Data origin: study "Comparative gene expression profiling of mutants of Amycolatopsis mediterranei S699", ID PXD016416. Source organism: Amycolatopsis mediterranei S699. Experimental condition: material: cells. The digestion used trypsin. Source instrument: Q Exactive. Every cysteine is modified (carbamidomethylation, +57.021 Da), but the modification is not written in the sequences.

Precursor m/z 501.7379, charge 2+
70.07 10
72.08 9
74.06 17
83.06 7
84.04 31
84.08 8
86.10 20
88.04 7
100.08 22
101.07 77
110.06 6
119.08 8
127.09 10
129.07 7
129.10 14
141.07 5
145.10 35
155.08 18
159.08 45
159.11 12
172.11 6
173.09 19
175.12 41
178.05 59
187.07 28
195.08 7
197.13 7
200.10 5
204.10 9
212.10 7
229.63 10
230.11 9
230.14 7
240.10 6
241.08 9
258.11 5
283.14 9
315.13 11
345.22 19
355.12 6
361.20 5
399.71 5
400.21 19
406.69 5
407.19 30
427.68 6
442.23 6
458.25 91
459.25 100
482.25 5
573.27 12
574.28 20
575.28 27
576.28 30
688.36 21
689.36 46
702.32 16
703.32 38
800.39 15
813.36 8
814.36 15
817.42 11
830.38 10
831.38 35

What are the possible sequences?
ATQEDPWR
How sure: secure, 99%

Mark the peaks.
m/z 70.07: imm P
m/z 74.06: imm T
m/z 84.04: imm E-18
m/z 88.04: imm D
m/z 101.07: imm Q
m/z 145.10: a(2)
m/z 155.08: b(2)-18
m/z 173.09: b(2)
m/z 175.12: y(1)
m/z 283.14: b(3)-18
m/z 361.20: y(2)
m/z 406.69: y(6)-18^2
m/z 458.25: y(3)
m/z 573.27: y(4)
m/z 702.32: y(5)
m/z 830.38: y(6)

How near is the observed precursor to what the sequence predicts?
Since the calculated m/z is 501.7356, the error works out to +4.6 ppm.